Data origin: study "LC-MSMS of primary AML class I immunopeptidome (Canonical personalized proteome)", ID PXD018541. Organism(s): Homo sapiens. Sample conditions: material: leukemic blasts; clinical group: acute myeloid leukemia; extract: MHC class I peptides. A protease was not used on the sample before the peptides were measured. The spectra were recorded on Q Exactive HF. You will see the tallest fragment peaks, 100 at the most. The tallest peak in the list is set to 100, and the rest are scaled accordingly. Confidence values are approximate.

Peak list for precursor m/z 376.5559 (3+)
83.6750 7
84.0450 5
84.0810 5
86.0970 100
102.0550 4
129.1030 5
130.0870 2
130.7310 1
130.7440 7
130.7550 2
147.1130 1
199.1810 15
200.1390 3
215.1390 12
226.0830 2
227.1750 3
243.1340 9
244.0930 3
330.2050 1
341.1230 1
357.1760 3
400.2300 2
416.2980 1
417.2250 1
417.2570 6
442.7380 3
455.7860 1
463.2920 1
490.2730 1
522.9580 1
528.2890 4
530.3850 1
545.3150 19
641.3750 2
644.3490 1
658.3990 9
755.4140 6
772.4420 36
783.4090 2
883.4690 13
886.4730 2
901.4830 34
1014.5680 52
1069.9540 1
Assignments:
y1 147.1130
y3 417.2570
y4 545.3150
y5 658.3990
y6 772.4420
y7 901.4830
y8 1014.5680
b2 227.1750
y1-H2O 129.1030
y1-NH3 130.0870
y3-NH3 400.2300
y4-NH3 528.2890
y5-NH3 641.3750
y6-NH3 755.4140
y7-H2O 883.4690
a2 199.1810
LE-CO internal 215.1390
EN-H2O internal 226.0830
LE internal 243.1340
EN internal 244.0930
LEN internal 357.1760
imm. E-H2O 84.0450
imm. K-NH3 84.0810
imm. L/I 86.0970
imm. E 102.0550
Possible peptides: {"ILENIQRNK": 0.99}
Elemental formula: C48H86N16O15
Error: +0.0 ppm
Bonds covered: 7 of 8
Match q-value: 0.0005
Protein: General transcription and DNA repair factor IIH helicase subunit XPD (ERCC2, P18074)
Protein positions: 557-565
Precursor neutral mass: 1126.646 Da